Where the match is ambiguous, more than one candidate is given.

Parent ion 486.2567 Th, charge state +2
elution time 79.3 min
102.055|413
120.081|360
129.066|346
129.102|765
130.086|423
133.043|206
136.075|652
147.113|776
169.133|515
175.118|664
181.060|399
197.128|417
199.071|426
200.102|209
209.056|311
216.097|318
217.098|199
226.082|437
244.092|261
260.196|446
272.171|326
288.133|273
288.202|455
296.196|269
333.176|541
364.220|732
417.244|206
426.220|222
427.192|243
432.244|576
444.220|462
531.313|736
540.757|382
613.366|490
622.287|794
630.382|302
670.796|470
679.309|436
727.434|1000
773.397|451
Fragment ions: 147.113 y1, 333.176 y3, 432.244 y4, 531.313 y5, 630.382 y6, 727.434 y7, 364.220 y7^2+, 129.102 y1-H2O, 130.086 y1-NH3, 102.055 a1, 296.196 int PVV
Top hit: EN[+0.9840]PVVVGEK - fairly confident, 90% or ENPVVVGEK with an M+1 precursor - doubtful, 5%
The 1 Da shift has two readings: isotope or deamidation.
Modifications: deamidation on N2; Chemical formula: C42H70N10O16; Monoisotopic mass: 970.4971 Da; Precursor mass error: +1.8 ppm; Explained intensity: 36%; Source protein: AN1-type zinc finger protein 6 (ZFAND6, Q6FIF0); Observed mass: 970.499 Da; Order taken from the database: E1-N2, G7-E8

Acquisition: The biological material was derived from Homo sapiens. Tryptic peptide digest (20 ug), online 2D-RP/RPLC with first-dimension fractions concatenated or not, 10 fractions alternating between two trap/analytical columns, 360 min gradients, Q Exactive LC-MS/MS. Recorded for this sample: fraction: 04. The protease here was trypsin. Method used for fragmentation: HCD.